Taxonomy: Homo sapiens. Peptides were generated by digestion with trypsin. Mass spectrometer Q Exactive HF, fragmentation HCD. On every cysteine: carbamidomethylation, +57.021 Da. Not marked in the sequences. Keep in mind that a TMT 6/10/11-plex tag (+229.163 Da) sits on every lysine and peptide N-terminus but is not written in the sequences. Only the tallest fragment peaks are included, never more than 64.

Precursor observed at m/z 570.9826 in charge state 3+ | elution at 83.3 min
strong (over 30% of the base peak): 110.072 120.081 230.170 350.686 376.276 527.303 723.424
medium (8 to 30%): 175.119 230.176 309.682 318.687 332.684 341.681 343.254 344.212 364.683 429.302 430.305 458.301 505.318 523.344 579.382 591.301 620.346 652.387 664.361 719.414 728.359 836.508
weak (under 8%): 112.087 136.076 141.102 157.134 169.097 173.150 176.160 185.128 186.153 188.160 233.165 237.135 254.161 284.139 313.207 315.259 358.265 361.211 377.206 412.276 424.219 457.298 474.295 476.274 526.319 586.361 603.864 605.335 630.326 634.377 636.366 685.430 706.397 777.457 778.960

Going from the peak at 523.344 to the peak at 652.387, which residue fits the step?
Difference 129.043, in line with glutamate (E) (residue mass 129.043).

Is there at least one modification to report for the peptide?
Yes, the following: oxidation on M1 and deamidation on N3.

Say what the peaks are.
y(1)+ +K at 376.276, y(2)+ +F at 523.344, y(3)+ +E at 652.387, y(4)+ +A at 723.424, y(5)+ +I at 836.508, b(1)+ +M(ox) at 377.206, b(2)+ +V at 476.274, b(3)+ +N(deam) at 591.301, b(4)+ +H at 728.359, b(4)++ at 364.683, y(1)-H2O+ at 358.265, y(3)-H2O+ at 634.377, y(4)-NH3+ at 706.397, b(2)-CH4SO+ at 412.276, b(3)-CH4SO+ at 527.303, b(4)-CH4SO+ at 664.361, internal-IA-CO at 157.134, internal-IA at 185.128, imm. H at 110.072, imm. F at 120.081, intact tag at 230.170

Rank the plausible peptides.
M(ox)VN(deam)HFIAEFK
Posterior probability: 0.99

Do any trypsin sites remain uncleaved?
No site was missed.